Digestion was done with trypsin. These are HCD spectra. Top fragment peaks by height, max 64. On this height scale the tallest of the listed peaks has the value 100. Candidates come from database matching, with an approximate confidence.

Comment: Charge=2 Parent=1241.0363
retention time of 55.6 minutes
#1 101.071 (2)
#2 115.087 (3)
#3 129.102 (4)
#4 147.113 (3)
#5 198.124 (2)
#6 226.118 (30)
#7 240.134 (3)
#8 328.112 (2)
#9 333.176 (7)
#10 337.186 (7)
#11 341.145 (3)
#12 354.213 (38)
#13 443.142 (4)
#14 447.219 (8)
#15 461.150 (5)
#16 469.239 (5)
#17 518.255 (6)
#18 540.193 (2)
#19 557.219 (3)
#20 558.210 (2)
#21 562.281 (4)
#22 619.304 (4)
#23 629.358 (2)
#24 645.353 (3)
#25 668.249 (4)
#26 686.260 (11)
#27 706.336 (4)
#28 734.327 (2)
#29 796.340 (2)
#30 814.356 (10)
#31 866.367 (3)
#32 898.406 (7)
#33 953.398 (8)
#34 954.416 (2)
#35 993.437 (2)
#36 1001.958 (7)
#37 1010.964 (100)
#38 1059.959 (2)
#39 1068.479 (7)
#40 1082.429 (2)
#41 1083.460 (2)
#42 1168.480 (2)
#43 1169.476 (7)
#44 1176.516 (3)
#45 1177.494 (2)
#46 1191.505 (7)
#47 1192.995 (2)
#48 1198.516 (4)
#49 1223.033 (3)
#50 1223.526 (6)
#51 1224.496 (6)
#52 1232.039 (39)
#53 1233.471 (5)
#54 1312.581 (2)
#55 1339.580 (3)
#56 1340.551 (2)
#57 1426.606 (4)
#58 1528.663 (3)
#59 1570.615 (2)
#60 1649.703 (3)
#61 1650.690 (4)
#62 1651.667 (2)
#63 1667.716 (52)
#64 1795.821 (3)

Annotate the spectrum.
Imm-Q = 101.071, y1-H2O = 129.102, y1 = 147.113, internal PQ-CO = 198.124, internal PQ = 226.118, b3-H2O = 328.112, y3 = 333.176, internal DPQ = 341.145, internal PQK = 354.213, b4-H2O = 443.142, y4 = 447.219, b4 = 461.150, internal DPQK = 469.239, y5 = 518.255, b5-H2O = 540.193, y6 = 619.304, b6-H2O = 668.249, b6 = 686.260, y7 = 706.336, b7-H2O = 796.340, b7 = 814.356, y8 = 866.367, y18++ = 898.406, y9 = 953.398, y20-H2O++ = 1001.958, y20++ = 1010.964, y21-NH3++ = 1059.959, y21++ = 1068.479, y11 = 1169.476, y23++ = 1176.516, prec-H2O++ = 1232.039, y13 = 1339.580, y14 = 1426.606, b15 = 1528.663, y17-H2O = 1649.703, y17-NH3 = 1650.690, y17 = 1667.716, y18 = 1795.821

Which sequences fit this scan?
ESEDPQKPGSSGLSESC[Carbamidomethyl]STANGEK (99%)

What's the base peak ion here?
m/z 1010.964 is assigned as y20++, that is, the last 20 residues (PQKPGSSGLSESCSTANGEK), charge 2+.

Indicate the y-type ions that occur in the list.
y1, y3, y4, y5, y6, y7, y8, y9, y11, y13, y14, y17, y18, y20, y21 and y23.